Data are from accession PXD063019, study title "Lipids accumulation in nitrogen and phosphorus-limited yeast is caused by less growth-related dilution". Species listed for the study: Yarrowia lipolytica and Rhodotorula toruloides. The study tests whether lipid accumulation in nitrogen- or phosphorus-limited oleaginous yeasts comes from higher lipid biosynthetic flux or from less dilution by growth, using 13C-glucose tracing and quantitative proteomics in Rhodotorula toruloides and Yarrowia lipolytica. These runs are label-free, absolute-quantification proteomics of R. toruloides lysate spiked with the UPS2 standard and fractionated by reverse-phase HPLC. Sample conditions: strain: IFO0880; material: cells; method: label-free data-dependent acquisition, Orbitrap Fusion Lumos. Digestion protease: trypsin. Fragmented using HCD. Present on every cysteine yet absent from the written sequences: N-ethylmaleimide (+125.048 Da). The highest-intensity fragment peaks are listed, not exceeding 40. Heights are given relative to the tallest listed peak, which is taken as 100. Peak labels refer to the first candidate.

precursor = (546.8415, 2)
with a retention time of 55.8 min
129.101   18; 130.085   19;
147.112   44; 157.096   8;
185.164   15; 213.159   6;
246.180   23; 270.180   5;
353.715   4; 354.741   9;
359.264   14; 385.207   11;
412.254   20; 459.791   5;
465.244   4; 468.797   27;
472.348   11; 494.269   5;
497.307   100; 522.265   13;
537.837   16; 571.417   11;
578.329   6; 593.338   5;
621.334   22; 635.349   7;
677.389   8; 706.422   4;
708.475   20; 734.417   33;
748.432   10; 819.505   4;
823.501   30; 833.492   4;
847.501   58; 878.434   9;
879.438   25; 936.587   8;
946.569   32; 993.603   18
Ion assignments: {"a2": 129.101, "y1-NH3": 130.085, "y1": 147.112, "b2": 157.096, "VI-CO internal": 185.164, "VI internal": 213.159, "y2": 246.180, "b3": 270.180, "y6²⁺": 354.741, "y3": 359.264, "b4": 385.207, "y7²⁺": 412.254, "y8-H2O²⁺": 459.791, "LDHV internal": 465.244, "y8²⁺": 468.797, "y4": 472.348, "a5": 494.269, "y9²⁺": 497.307, "b5": 522.265, "p-H2O²⁺": 537.837, "y5": 571.417, "a6": 593.338, "b6": 621.334, "a7": 706.422, "y6": 708.475, "b7": 734.417, "a8": 819.505, "y7": 823.501, "b8": 847.501, "y8": 936.587, "b9": 946.569, "y9": 993.603}
Candidate: VGLDHVILVK
Reliability: 0.99
Other candidates: n/a
Molecular formula: C51H89N13O13
Theoretical neutral mass: 1091.6703 Da
Matched intensity: 89%
Backbone bonds with an ion: 9 of 9
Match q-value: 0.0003
Precursor neutral mass: 1091.668 Da